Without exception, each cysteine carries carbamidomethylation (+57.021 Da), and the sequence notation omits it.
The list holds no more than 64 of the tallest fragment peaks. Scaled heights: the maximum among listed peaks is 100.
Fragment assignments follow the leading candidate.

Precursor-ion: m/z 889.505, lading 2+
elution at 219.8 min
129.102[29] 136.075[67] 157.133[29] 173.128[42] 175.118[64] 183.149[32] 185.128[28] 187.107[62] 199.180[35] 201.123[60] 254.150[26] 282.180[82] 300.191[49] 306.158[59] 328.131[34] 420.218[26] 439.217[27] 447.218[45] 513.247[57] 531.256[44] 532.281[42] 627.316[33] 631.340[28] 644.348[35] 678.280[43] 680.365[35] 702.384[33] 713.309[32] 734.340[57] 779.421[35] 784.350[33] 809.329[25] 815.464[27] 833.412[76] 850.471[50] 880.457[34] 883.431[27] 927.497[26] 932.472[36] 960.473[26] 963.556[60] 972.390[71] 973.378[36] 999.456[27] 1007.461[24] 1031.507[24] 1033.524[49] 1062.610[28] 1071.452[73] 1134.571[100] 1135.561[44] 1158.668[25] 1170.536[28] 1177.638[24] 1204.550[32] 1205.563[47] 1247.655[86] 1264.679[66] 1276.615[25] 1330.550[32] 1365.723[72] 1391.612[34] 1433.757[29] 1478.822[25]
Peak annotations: 439.217 = y3 +YEK, 680.365 = y5 +QI, 779.421 = y6 +V, 850.471 = y7 +A, 963.556 = y8 +L, 1062.610 = y9 +V, 1177.638 = y10 +D, 1264.679 = y11 +S, 1365.723 = y12 +T, 1478.822 = y13 +L, 201.123 = b2 +LS, 300.191 = b3 +V, 815.464 = b8, 129.102 = y1-H2O, 1247.655 = y11-NH3, 282.180 = b3-H2O, 173.128 = a2, 136.075 = immonium Y
Top candidate: LSVLTSDVLAVQIYEK
Certainty: good
Close rivals: none close
Mods: none
Chemical formula: C81H136N18O26
Share of listed intensity explained: 32%
Backbone bonds with an ion: 11 of 15
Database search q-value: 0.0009
Measured neutral mass: 1776.995 Da
Stretches of unproven order: L1-S2, Q12-I13, Y14-K16

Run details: Conditions of this sample: organism: Synechococcus; treatment: cyanophage infection. For digestion, trypsin was used. Measured on Q Exactive (HCD).